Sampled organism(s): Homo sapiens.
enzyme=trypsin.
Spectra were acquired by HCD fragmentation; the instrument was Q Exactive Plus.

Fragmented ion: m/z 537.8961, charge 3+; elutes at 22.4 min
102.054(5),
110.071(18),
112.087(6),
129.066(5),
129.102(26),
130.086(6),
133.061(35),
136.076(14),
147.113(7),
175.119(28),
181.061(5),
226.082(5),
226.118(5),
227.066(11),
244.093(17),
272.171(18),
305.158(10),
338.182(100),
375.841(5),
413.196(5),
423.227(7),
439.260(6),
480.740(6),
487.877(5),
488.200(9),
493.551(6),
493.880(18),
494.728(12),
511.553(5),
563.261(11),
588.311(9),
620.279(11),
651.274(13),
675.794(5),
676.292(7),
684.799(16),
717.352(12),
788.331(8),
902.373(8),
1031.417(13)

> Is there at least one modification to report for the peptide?
No.

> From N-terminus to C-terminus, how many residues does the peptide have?
12 residues long.

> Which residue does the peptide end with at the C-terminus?
R = arginine.

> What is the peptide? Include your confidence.
DQENHYTDRDYR - 99%

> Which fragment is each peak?
175.119: y1 | 338.182: y2 | 305.158: y4 2+ | 413.196: y6 2+ | 494.728: y7 2+ | 563.261: y8 2+ | 620.279: y9 2+ | 684.799: y10 2+ | 244.093: b2 | 675.794: y10-H2O 2+ | 676.292: y10-NH3 2+ | 226.082: b2-H2O | 227.066: b2-NH3 | 102.054: Imm-E | 110.071: Imm-H | 112.087: Imm-R-NH3 | 136.076: Imm-Y

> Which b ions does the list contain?
b2.